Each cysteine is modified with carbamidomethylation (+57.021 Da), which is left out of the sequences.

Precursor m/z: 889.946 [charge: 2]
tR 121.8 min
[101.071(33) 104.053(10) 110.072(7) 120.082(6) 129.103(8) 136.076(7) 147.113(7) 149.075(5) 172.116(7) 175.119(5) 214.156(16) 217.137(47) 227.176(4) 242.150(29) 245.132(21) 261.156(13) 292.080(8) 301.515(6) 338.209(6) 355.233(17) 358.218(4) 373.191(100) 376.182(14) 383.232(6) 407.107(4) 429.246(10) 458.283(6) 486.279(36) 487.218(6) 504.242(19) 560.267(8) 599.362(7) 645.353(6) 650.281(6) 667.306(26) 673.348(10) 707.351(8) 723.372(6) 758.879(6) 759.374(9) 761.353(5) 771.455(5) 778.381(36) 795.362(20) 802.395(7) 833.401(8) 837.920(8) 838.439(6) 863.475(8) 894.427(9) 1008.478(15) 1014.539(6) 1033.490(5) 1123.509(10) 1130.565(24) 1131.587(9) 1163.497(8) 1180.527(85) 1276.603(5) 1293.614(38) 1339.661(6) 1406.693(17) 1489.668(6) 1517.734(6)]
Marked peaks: y1 147.113; y2 261.156; y3 376.182; y4 504.242; y5 667.306; y6 795.362; y7 894.427; y8 1008.478; y9 1123.509; y10 1180.527; y11 1293.614; y12 1406.693; b2 245.132; b3 373.191; b4 486.279; b5 599.362; y1-H2O 129.103; y4-NH3 487.218; y5-NH3 650.281; y10-NH3 1163.497; y13-NH3 1517.734; y13-H2O^2+ 758.879; y13-NH3^2+ 759.374; a2 217.137; a4 458.283; int(IQ-CO) 214.156; int(LL) 227.176; int(IQ) 242.150; int(IQL) 355.233; Q immonium 101.071; M immonium 104.053; Y immonium 136.076
Peptide: MIQLLGDNVQYQDNK
ID confidence: 0.90
Molecular formula: C76H123N21O26S | Theoretical neutral mass: 1777.8669 Da | Matched intensity: 72% | Bond coverage: 13 of 14 | Source protein: SKI3 subunit of superkiller complex (TTC37, E1C576) | Residues the ladder does not order: M1-I2

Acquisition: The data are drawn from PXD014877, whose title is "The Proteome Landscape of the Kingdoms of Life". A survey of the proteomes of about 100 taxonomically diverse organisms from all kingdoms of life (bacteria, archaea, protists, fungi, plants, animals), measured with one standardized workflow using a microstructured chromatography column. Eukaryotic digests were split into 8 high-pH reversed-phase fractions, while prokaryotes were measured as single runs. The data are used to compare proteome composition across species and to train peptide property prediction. Conditions of this sample: organism: Gallus gallus; fraction: high-pH fraction 7. The proteins underwent trypsin digestion. Fragmentation: HCD; instrument: Q Exactive.